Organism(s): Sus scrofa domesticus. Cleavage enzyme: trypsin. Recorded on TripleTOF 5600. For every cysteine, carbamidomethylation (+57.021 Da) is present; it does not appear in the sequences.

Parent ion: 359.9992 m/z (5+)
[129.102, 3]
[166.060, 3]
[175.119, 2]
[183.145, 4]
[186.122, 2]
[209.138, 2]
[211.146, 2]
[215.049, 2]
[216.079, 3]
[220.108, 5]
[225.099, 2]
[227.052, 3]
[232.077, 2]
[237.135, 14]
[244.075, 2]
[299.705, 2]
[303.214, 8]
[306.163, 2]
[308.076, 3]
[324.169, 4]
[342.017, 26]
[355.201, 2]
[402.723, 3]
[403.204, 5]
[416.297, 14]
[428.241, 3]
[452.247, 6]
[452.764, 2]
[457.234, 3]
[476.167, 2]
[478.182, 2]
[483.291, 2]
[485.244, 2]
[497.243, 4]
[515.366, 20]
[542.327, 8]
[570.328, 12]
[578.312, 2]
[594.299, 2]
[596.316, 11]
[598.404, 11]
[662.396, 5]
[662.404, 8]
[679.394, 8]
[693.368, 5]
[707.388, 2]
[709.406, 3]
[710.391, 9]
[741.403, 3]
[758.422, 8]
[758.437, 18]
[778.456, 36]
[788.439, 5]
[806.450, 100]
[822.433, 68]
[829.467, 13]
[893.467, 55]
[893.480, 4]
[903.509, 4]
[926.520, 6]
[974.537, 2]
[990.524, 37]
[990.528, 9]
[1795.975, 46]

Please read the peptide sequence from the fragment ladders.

Precursor (5+) at m/z 359.9992: neutral mass 1794.960 Da.

y series, read from the C-terminus, starting from water plus a proton (19.018):
y1 175.119: +156.101 = R
y2 303.214: +128.095 = K
y3 416.297: +113.083 = L/I
y4 515.366: +99.069 = V
y5 662.404: +147.038 = M(+15.99)
y6 822.433: +160.029 = C(+57.02)
y7 893.467: +71.034 = A
y8 990.524: +97.057 = P
Spacing between the final y ion and MH+: 805.44 = a gap of unknown composition

b series, N-terminal residue first, counted from a proton (1.007):
b2 237.135: +236.128 = a gap that could be H + V
b3 324.169: +87.034 = S
b 596.316: +272.147 = a gap of unknown composition
b 693.368: +97.052 = P
b 806.450: +113.082 = L/I
b 903.509: +97.059 = P
b 974.537: +71.028 = A

From these steps alone: (236.128 Da)S(272.147 Da)PLPACM[Oxidation]VLKR. Any L could be I.

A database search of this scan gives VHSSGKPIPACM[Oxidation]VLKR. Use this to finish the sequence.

The gap of 236.128 is VH, calculated 236.127.
The gap of 272.147 is SGK, calculated 272.148.
Peptide mass: 1794.960 Da (calculated).

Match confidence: 0.99
Peak assignments: y1 +R = 175.119, y2 +K = 303.214, y3 +L = 416.297, y4 +V = 515.366, y5 +M[Oxidation] = 662.404, y6 +C = 822.433, y7 +A = 893.467, y8 +P = 990.524, b2 +VH = 237.135, b3 +S = 324.169, b6 +SGK = 596.316, b7 +P = 693.368, b8 +I = 806.450, b9 +P = 903.509, b10 +A = 974.537, y5-CH4SO = 598.404, y6-CH4SO = 758.437, y6-NH3++ = 403.204, y7-CH4SO = 829.467, y8-CH4SO = 926.520, b6-H2O = 578.312, b8-H2O = 788.439, a2 = 209.138, a8 = 778.456, precursor = 1795.975, int(GK) = 186.122, int(PI) = 211.146, int(HS) = 225.099, int(AC) = 232.077, int(CM[Oxidation]) = 308.076, int(PACM[Oxidation]) = 476.167, int(ACM[Oxidation]V) = 478.182